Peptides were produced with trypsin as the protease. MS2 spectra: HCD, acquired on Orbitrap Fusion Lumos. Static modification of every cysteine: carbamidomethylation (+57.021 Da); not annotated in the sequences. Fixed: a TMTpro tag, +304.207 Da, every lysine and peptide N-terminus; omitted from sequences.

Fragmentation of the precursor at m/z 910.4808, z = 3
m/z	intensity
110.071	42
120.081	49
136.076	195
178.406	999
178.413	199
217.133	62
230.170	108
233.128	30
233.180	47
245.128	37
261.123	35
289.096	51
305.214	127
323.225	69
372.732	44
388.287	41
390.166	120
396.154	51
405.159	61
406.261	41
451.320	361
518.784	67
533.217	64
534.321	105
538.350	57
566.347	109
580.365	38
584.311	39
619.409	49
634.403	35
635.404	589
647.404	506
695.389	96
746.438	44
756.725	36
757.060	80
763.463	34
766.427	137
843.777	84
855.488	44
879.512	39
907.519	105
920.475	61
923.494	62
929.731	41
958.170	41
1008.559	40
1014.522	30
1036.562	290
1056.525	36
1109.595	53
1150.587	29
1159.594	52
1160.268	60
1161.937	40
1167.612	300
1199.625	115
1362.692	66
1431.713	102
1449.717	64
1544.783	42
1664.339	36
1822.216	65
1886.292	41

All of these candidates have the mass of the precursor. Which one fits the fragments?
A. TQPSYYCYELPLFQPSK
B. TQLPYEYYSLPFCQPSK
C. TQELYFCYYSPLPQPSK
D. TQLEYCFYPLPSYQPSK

Answer: B (TQLPYEYYSLPFCQPSK). The matched b and y ions number 6 for A, 15 for B, 6 for C and 7 for D.

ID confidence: confident
Peak identities: {"y1": 451.320, "y2": 538.350, "y3": 635.404, "y4": 763.463, "y5": 923.494, "y7": 1167.612, "y7++": 584.311, "b1": 406.261, "b2": 534.321, "b3": 647.404, "b5": 907.519, "b6": 1036.562, "b7": 1199.625, "b8": 1362.692, "b9": 1449.717, "y4-NH3": 746.438, "y7-NH3": 1150.587, "b9-H2O": 1431.713, "b10-H2O": 1544.783, "a3": 619.409, "internal PF-CO": 217.133, "internal PY-CO": 233.128, "internal PF": 245.128, "internal PY": 261.123, "internal CQ": 289.096, "internal PYE": 390.166, "internal PFC": 405.159, "internal PFCQ": 533.217, "immonium F": 120.081, "immonium Y": 136.076, "intact tag": 305.214}